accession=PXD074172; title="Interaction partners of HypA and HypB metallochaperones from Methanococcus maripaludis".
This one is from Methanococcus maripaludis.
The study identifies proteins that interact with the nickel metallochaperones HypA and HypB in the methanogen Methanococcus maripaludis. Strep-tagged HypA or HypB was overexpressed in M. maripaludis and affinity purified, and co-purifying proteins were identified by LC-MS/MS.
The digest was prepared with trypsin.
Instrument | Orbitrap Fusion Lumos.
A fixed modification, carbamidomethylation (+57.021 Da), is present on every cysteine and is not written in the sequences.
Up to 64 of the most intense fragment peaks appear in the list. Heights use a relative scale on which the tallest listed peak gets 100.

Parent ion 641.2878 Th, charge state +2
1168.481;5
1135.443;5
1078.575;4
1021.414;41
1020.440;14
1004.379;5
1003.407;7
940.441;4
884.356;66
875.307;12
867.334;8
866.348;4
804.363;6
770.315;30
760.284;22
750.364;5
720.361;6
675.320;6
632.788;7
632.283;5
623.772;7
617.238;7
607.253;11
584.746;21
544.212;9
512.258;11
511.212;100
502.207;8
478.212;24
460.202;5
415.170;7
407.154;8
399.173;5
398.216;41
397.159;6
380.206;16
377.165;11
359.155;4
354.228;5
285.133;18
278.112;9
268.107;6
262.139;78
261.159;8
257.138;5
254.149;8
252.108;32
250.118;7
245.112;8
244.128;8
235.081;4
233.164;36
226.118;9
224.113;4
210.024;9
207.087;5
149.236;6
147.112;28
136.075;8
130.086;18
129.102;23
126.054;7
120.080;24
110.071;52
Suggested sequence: LFHNYETDDK (almost certain, 99%)
Mods: none; Formula: C57H80N14O20; Monoisotopic mass: 1280.5673 Da; Precursor mass error: -4.9 ppm; Explained intensity: 86%; Bond coverage: 9 of 9; Precursor neutral mass: 1280.561 Da; Termini: one end was not made by the enzyme
Peaks accounted for: H immonium (110.071) | F immonium (120.080) | y1-H2O (129.102) | y1-NH3 (130.086) | Y immonium (136.075) | y1 (147.112) | int(HN-CO) (224.113) | a2 (233.164) | y2-H2O (244.128) | y2-NH3 (245.112) | int(NY-CO) (250.118) | int(HN) (252.108) | int(FH-CO) (257.138) | b2 (261.159) | y2 (262.139) | int(NY) (278.112) | int(FH) (285.133) | y3-H2O (359.155) | y3 (377.165) | b3-H2O (380.206) | b3 (398.216) | int(FHN) (399.173) | int(NYE) (407.154) | int(HNY) (415.170) | y4-H2O (460.202) | y4 (478.212) | b8-NH3 2+ (502.207) | y8 2+ (511.212) | b4 (512.258) | int(HNYE) (544.212) | y9 2+ (584.746) | y5 (607.253) | precursor-H2O 2+ (632.283) | precursor-H2O 2+ iso1 (632.788) | b5 (675.320) | y6 (770.315) | b6 (804.363) | y7-H2O (866.348) | y7-NH3 (867.334) | y7 (884.356) | b8-NH3 (1003.407) | b8 (1020.440) | y8 (1021.414) | y9 (1168.481)